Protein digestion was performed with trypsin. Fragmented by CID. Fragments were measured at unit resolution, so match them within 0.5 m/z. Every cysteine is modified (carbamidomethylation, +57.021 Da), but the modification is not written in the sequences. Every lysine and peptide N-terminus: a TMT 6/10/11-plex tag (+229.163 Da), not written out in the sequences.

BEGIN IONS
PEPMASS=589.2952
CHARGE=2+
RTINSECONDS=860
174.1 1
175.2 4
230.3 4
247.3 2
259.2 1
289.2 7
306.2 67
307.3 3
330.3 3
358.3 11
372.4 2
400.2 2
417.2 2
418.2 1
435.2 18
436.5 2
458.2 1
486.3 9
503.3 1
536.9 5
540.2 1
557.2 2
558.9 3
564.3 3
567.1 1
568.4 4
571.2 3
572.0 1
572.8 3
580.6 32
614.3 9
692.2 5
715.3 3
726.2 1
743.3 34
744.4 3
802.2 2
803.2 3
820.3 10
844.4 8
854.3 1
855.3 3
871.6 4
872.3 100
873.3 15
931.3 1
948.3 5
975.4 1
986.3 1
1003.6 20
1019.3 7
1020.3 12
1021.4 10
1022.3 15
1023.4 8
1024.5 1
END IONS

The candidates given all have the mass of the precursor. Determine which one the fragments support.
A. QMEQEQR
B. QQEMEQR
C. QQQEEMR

C.

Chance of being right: 99%
Assignments: y1 (175.2), y2 (306.2), y3 (435.2), y4 (564.3), y5 (692.2), y6 (820.3), b1 (358.3), b2 (486.3), b3 (614.3), b4 (743.3), b5 (872.3), b6 (1003.6), y2-17 (289.2), y6-17 (803.2), b5-17 (855.3), a1 (330.3), a4 (715.3), a5 (844.4), prec-18(2+) (580.6), b4 13C (744.4), b5 13C (873.3)